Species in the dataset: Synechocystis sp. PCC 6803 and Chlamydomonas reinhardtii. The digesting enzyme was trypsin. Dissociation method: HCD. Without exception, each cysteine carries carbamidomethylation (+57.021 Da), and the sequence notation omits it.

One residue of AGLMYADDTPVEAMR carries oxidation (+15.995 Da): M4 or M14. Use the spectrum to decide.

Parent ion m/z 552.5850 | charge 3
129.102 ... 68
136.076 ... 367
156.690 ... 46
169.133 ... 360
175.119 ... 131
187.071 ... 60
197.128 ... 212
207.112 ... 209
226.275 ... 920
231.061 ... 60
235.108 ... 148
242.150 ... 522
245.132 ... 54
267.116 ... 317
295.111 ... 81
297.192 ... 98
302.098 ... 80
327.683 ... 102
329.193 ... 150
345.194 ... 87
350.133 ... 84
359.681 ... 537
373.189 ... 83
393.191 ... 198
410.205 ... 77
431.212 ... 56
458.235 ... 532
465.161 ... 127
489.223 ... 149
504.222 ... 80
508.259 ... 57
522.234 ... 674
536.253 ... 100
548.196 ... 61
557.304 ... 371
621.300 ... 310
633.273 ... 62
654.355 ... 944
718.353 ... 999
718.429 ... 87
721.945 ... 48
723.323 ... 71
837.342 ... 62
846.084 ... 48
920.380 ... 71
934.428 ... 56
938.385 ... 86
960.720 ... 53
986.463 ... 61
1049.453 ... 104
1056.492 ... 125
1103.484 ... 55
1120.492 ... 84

The signal assigned to y6++ at 359.681, y4 at 522.234 and y6 at 718.353 is compatible with M14 and not with M4. Modified at M14: AGLMYADDTPVEAM[Oxidation]R.

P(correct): 99%
Fragment ions:
175.119,y1
393.191,y3
522.234,y4
621.300,y5
718.353,y6
359.681,y6++
410.205,y7++
934.428,y8
1049.453,y9
1120.492,y10
242.150,b3
373.189,b4
536.253,b5
837.342,b8
938.385,b9
329.193,y3-CH4SO
458.235,y4-CH4SO
504.222,y4-H2O
557.304,y5-CH4SO
654.355,y6-CH4SO
327.683,y6-CH4SO++
1056.492,y10-CH4SO
633.273,y11-H2O++
920.380,b9-H2O
345.194,a4
508.259,a5
169.133,int PV-CO
187.071,int AD
197.128,int PV
207.112,int YA-CO
231.061,int DD
235.108,int YA
245.132,int LM
267.116,int MY-CO
295.111,int MY
302.098,int ADD
350.133,int YAD
465.161,int YADD
136.076,imm. Y